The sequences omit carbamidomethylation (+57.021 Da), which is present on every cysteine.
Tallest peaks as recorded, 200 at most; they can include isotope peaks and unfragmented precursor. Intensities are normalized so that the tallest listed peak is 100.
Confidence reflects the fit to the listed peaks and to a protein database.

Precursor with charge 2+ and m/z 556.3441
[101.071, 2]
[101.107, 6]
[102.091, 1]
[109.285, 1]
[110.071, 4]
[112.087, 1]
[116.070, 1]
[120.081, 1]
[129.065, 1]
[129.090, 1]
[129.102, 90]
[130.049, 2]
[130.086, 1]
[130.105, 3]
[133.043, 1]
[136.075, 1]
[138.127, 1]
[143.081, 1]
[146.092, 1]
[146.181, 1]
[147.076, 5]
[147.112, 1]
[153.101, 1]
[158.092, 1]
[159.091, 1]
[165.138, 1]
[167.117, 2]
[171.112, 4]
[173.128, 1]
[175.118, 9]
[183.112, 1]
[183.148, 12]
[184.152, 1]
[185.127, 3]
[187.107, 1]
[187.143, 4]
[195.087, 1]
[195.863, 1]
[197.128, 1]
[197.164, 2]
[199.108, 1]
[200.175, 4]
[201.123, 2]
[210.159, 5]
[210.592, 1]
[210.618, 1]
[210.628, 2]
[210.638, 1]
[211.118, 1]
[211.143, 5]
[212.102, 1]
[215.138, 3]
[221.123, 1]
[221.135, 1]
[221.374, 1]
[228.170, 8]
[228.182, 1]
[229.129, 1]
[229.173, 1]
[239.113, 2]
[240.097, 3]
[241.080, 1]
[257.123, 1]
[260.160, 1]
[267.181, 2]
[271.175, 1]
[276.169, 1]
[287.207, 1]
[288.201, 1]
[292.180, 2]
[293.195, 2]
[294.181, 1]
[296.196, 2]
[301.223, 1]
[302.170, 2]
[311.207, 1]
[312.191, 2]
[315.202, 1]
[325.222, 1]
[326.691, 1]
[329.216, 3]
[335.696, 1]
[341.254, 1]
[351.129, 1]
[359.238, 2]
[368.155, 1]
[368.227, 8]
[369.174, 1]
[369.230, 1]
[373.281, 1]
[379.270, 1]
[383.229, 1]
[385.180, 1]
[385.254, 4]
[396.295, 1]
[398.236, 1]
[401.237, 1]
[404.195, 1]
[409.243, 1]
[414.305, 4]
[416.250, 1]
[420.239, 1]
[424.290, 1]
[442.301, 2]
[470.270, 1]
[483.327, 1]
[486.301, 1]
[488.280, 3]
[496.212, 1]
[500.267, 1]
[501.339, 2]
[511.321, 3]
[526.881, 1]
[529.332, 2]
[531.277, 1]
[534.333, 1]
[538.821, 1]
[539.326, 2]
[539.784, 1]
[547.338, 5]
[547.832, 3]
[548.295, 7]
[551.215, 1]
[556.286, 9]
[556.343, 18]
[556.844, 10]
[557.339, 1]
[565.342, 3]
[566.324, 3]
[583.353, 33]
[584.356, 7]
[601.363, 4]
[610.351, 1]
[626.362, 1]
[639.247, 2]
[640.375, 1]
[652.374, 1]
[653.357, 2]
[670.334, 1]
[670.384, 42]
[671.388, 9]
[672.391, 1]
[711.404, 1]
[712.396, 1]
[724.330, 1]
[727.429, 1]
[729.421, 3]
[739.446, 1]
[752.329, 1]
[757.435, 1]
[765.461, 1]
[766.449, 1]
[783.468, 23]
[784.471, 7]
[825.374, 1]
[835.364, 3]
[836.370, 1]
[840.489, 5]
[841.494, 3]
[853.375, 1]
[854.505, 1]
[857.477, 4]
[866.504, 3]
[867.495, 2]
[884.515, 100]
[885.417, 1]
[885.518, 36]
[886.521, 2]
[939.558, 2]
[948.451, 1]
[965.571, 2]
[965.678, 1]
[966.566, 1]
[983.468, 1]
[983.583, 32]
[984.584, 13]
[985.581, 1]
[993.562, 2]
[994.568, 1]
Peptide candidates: unassigned
Neutral mass: 1110.674 Da

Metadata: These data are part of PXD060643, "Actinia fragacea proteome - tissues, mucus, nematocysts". Sample species: Actinia fragacea. Recorded for this sample: extract: SDT buffer protein extract, trypsin digest. Peptides were produced with trypsin as the protease. The fragmentation method was HCD, and the measurements were made on Q Exactive HF.